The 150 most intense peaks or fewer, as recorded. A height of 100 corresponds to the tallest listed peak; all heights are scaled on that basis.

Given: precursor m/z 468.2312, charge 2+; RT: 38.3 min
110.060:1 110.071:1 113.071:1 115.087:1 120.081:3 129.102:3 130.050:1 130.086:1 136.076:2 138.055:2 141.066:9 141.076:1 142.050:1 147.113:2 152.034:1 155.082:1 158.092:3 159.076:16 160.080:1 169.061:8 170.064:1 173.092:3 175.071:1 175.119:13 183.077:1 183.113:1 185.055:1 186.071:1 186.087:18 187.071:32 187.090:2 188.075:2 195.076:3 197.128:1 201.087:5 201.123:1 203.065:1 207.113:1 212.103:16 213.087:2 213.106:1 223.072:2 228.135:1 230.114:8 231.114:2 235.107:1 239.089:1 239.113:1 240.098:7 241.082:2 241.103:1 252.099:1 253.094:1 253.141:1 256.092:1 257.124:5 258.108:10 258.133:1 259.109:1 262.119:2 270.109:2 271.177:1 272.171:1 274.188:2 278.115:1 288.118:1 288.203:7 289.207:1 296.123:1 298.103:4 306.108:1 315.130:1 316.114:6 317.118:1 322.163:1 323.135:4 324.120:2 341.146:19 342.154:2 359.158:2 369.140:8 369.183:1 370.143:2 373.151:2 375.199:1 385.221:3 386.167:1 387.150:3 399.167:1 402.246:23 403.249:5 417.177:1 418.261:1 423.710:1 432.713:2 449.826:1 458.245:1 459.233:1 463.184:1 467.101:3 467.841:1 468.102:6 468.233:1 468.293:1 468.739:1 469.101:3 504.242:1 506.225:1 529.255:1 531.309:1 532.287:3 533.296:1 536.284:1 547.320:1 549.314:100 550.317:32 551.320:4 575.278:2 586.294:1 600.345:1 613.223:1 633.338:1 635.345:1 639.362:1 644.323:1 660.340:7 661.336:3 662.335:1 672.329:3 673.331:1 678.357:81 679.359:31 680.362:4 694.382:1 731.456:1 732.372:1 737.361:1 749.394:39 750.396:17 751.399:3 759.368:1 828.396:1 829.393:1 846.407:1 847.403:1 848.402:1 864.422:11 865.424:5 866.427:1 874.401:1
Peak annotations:
* 175.119 = y1 +R
* 288.203 = y2 +L
* 402.246 = y3 +N
* 549.314 = y4 +F
* 678.357 = y5 +E
* 749.394 = y6 +A
* 375.199 = y6^2
* 864.422 = y7 +N(deam)
* 432.713 = y7^2
* 187.071 = b2 +AN(deam)
* 258.108 = b3 +A
* 387.150 = b4 +E
* 158.092 = y1-17
* 271.177 = y2-17
* 385.221 = y3-17
* 532.287 = y4-17
* 660.340 = y5-18
* 732.372 = y6-17
* 846.407 = y7-18
* 423.710 = y7-18^2
* 169.061 = b2-18
* 240.098 = b3-18
* 241.082 = b3-17
* 369.140 = b4-18
* 159.076 = a2
* 230.114 = a3
* 359.158 = a4
* 468.233 = prec^2
* 173.092 = internal-AE-28
* 183.077 = internal-AE-18
* 201.087 = internal-AE
* 228.135 = internal-NL
* 262.119 = internal-FN
* 298.103 = internal-N(deam)AE-18
* 316.114 = internal-N(deam)AE
* 463.184 = internal-N(deam)AEF
* 504.242 = internal-EFNL
* 120.081 = F immonium
* 160.080 = a2 isotope
* 170.064 = b2-18 isotope
* 188.075 = b2 isotope
* 231.114 = a3 isotope
* 241.103 = b3-18 isotope
* 259.109 = b3 isotope
* 289.207 = y2 isotope
* 317.118 = internal-N(deam)AE isotope
* 370.143 = b4-18 isotope
* 403.249 = y3 isotope
* 468.739 = prec^2 isotope
* 550.317 = y4 isotope
* 551.320 = y4 2nd isotope
* 679.359 = y5 isotope
* 680.362 = y5 2nd isotope
* 750.396 = y6 isotope
* 751.399 = y6 2nd isotope
* 847.403 = y7-18 isotope
* 848.402 = y7-18 2nd isotope
* 865.424 = y7 isotope
* 866.427 = y7 2nd isotope
Call: AN(deam)AEFNLR (confidence 99%)
Mods: deamidation on N2
Chemical formula: C40H62N12O14
Matched intensity: 76%
Species: Homo sapiens
Neutral mass: 934.448 Da

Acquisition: The sample was prepared from Homo sapiens. Peptides were produced with trypsin as the protease. The spectra were recorded with HCD fragmentation.